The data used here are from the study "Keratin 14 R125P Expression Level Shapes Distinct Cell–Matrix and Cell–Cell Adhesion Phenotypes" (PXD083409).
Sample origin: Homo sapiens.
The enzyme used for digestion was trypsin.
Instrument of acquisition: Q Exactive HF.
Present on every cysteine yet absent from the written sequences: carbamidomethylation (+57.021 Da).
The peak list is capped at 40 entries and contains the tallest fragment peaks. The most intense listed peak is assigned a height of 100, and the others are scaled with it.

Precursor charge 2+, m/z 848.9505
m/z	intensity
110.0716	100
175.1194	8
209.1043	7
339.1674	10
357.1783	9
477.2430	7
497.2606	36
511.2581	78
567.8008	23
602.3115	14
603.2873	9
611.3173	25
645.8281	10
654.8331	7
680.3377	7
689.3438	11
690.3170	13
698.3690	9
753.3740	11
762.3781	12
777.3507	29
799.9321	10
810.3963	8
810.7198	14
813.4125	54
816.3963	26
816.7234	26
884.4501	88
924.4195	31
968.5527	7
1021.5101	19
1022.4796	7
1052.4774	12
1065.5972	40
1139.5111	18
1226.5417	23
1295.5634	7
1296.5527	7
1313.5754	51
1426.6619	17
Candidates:
- EVQFQPPGAPLEKEK [60%]
Precursor neutral mass: 1695.886 Da
Ion assignments:
mz,ion
339.1674,b3-18
357.1783,b3
968.5527,y9
1065.5972,y10